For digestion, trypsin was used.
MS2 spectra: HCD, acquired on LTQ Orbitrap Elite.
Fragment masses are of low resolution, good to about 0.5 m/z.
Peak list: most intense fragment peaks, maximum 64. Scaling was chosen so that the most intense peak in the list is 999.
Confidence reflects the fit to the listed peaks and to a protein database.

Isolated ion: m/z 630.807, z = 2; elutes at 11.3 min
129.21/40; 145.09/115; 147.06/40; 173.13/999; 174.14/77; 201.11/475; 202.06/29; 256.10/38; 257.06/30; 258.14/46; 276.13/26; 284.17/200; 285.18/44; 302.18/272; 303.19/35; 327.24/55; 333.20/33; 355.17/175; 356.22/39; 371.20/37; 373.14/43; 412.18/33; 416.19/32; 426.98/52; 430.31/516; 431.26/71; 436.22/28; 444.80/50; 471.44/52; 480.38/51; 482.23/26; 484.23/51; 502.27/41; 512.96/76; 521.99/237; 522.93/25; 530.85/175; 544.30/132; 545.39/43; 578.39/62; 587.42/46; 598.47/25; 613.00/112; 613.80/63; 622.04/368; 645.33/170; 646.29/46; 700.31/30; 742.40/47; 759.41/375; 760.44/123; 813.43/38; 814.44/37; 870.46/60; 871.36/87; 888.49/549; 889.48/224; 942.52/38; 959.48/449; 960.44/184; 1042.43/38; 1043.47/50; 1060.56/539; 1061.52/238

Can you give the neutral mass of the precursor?
Take the m/z, subtract 1.00728, multiply what remains by 2, and you get 1259.599 Da.

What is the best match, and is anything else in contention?
SLTAENTNPGEK
P(correct): 0.99

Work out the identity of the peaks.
{"173.13": "a2", "888.49": "y8", "1060.56": "y10", "430.31": "y4", "201.11": "b2", "959.48": "y9", "759.41": "y7", "622.04": "p-H2O++", "302.18": "b3", "1061.52": "y10 M+1", "521.99": "y10-H2O++", "889.48": "y8 M+1", "284.17": "b3-H2O", "960.44": "y9 M+1", "530.85": "y10++", "355.17": "b4-H2O", "645.33": "y6", "544.30": "y5", "760.44": "y7 M+1", "871.36": "y8-NH3", "431.26": "y4 M+1", "870.46": "y8-H2O", "480.38": "y9++", "484.23": "b5-H2O", "1043.47": "y10-NH3", "444.80": "y8++", "742.40": "y7-NH3", "587.42": "y11++", "258.14": "y2-H2O", "646.29": "y6 M+1", "373.14": "b4", "545.39": "y5 M+1", "502.27": "b5", "147.06": "y1", "129.21": "y1-H2O", "942.52": "y9-NH3", "1042.43": "y10-H2O", "813.43": "b8-H2O", "412.18": "y4-H2O", "333.20": "y3", "700.31": "b7-NH3", "276.13": "y2"}

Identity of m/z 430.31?
m/z 430.31 corresponds to y4, i.e. the last 4 residues (PGEK), charge 1+.

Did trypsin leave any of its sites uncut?
No missed sites.

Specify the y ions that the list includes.
y1, y2, y3, y4, y5, y6, y7, y8, y9, y10 and y11.